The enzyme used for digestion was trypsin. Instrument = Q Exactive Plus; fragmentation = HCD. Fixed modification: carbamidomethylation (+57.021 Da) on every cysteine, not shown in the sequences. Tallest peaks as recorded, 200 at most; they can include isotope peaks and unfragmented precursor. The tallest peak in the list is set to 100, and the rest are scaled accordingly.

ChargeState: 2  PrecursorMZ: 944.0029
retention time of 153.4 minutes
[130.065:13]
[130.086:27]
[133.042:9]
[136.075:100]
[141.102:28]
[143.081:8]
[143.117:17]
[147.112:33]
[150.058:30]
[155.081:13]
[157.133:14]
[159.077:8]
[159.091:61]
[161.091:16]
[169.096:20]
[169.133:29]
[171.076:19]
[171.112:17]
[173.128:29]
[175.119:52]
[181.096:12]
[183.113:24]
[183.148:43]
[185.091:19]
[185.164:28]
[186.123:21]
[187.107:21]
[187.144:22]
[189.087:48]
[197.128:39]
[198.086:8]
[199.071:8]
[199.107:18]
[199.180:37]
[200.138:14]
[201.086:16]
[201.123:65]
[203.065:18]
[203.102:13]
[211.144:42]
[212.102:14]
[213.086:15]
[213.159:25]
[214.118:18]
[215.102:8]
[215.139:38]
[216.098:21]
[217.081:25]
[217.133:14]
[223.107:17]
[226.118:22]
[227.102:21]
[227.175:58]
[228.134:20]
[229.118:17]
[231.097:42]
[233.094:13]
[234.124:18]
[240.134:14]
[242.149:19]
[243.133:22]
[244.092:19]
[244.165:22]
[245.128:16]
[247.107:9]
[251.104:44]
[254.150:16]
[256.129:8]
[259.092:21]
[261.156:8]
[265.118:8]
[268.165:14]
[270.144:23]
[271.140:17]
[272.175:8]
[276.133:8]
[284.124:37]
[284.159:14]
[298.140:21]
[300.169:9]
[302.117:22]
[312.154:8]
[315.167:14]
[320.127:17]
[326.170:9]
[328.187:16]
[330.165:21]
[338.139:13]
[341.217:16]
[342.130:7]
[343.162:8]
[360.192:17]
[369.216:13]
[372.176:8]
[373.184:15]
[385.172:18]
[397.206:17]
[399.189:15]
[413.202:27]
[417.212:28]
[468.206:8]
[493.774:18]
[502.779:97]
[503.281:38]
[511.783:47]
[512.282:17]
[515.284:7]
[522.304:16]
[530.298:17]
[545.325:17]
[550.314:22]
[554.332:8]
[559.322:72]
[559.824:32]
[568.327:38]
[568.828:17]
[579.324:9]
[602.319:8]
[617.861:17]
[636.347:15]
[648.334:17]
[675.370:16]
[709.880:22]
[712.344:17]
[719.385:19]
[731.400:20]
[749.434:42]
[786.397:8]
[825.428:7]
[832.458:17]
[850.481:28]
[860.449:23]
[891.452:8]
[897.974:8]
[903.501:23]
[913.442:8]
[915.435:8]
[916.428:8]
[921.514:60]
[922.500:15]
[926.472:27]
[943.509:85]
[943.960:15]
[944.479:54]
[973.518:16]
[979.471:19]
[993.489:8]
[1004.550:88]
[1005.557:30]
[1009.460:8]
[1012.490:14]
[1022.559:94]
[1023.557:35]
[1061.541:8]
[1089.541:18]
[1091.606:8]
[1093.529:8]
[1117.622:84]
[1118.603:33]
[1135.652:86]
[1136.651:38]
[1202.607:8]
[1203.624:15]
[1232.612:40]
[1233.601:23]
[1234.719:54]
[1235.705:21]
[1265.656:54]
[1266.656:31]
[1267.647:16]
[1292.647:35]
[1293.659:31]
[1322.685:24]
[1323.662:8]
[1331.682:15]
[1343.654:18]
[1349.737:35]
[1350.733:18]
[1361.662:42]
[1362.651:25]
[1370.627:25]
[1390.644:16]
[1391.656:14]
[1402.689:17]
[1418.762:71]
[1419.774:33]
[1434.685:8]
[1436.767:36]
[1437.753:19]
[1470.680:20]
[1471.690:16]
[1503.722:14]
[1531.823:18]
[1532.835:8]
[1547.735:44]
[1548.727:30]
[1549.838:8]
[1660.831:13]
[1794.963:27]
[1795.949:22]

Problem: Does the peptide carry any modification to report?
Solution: No, there is none to report.

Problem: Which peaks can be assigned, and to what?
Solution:
y1 +M: 150.058
y2 +T: 251.104
y3 +S: 338.139
b2 +LG: 171.112
b5 +TLH: 522.304
b6 +G: 579.324
b7 +G: 636.347
b8 +L: 749.434
b9 +T: 850.481
b10 +A: 921.514
b11 +T: 1022.559
b11++: 511.783
b12 +L: 1135.652
b12++: 568.327
b13 +V: 1234.719
b13++: 617.861
b14 +D: 1349.737
b14++: 675.370
b15 +S: 1436.767
b16 +I: 1549.838
y2-H2O: 233.094
y3-H2O: 320.127
b3-H2O: 254.150
b9-H2O: 832.458
b10-H2O: 903.501
b11-H2O: 1004.550
b11-H2O++: 502.779
b12-H2O: 1117.622
b12-H2O++: 559.322
b15-H2O: 1418.762
b15-H2O++: 709.880
b16-H2O: 1531.823
a2: 143.117
a3: 244.165
internal-GGL: 228.134
internal-LVD: 328.187
b11-H2O++ iso1: 503.281
b11++ iso1: 512.282
b12-H2O++ iso1: 559.824
b12++ iso1: 568.828
b11-H2O iso1: 1005.557
b11 iso1: 1023.557
b12 iso1: 1136.651
b14 iso1: 1350.733
b15-H2O iso1: 1419.774
b16-H2O iso1: 1532.835

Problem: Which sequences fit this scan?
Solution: LGTLHGGLTATLVDSISTM 0.98

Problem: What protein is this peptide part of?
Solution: Acyl-coenzyme A thioesterase 13 (Acot13, Q9CQR4), residues 52 to 70.

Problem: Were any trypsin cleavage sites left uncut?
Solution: No site was missed.

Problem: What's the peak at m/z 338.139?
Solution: It is y3 at m/z 338.139: the last 3 residues (STM), charge 1+.

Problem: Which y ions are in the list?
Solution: y1, y2 and y3.